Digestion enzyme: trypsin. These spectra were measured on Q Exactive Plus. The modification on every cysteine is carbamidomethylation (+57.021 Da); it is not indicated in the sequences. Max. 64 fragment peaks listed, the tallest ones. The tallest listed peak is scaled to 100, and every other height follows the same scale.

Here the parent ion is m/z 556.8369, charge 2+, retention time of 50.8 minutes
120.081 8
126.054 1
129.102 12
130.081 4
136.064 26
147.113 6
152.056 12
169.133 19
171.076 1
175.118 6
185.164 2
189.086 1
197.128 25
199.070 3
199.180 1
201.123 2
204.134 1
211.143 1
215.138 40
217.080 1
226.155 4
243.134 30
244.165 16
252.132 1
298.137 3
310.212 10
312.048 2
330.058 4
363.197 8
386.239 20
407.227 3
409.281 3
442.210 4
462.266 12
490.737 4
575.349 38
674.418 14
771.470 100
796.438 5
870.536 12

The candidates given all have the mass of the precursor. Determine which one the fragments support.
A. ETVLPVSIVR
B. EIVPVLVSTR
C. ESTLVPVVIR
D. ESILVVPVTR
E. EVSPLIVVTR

The answer is EIVPVLVSTR, option B.

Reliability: 0.99
Explained peaks: 169.13 [internal VP-CO] | 171.08 [internal ST-H2O] | 175.12 [y1] | 189.09 [internal ST] | 197.13 [internal VP] | 215.14 [a2] | 243.13 [b2] | 310.21 [internal IVP] | 363.20 [y3] | 386.24 [y7++] | 409.28 [internal IVPV] | 462.27 [y4] | 575.35 [y5] | 674.42 [y6] | 771.47 [y7] | 870.54 [y8]